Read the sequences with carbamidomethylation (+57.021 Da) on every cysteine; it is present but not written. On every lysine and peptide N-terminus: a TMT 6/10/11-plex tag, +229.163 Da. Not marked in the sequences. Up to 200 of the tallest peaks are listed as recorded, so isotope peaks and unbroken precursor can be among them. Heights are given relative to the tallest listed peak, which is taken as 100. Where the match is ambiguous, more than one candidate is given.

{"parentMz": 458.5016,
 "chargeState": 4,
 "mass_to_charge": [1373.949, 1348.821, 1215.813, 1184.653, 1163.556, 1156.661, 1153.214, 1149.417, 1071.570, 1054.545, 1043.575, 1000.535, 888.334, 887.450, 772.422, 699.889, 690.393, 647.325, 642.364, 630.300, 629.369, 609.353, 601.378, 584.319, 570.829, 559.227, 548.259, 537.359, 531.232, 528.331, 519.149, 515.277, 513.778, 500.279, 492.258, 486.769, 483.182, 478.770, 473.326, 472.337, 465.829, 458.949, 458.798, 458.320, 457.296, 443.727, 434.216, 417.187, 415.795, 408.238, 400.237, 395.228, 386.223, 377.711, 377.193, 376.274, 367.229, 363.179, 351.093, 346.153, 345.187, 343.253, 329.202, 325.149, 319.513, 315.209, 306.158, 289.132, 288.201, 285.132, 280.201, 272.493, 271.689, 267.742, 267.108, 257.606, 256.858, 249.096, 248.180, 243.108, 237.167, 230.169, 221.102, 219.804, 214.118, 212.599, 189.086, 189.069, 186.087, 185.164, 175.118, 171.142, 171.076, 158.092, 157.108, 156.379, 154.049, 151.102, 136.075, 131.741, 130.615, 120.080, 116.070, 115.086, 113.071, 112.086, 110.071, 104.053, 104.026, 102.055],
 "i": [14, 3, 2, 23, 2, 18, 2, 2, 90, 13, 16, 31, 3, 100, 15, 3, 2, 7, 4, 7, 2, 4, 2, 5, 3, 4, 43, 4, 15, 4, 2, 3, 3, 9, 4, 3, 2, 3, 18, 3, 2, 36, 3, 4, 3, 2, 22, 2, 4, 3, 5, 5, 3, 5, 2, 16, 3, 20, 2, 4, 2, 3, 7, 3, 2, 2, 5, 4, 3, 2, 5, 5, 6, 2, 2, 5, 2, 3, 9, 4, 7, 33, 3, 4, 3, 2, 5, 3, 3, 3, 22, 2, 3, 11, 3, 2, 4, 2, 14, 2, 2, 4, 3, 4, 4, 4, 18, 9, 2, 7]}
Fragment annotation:
y1 175.12
y2 306.16
y3 363.18
y4 434.22
y5 548.26
y6 647.33
b2++ 271.69
b3++ 329.20
b3+++ 219.80
b4 772.42
b5 887.45
b6 1000.54
b7 1071.57
b8 1184.65
b9++ 642.36
y1-H2O 157.11
y1-NH3 158.09
y2-NH3 289.13
y3-NH3 346.15
y4-NH3 417.19
y5-NH3 531.23
y6-NH3 630.30
b4-H2O++ 377.71
b6-NH3++ 492.26
b7-NH3 1054.55
b8-NH3++ 584.32
a7 1043.58
a8 1156.66
internal NA 186.09
internal GM 189.07
internal VN 214.12
internal NAG 243.11
imm M 104.05
imm R-NH3 112.09
cleaved tag 230.17
Candidate peptides:
1. RRDDDIAIVNAGMR [confident, 99%]
Mods: only the fixed ones; Elemental formula: C72[13C]4H132N25[15N]O24S; Calculated mass: 1829.9733 Da; Mass error: +2.2 ppm; Explained intensity: 62%; Bonds covered: 12 of 13; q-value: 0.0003; Species: Nematostella vectensis; Neutral mass: 1829.977 Da

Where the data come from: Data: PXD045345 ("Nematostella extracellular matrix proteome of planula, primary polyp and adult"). Sample organism: Nematostella vectensis. Conditions of this sample: material: decellularized mesoglea (extracellular matrix). Digestion of the proteins employed trypsin. Analysis was carried out on Q Exactive.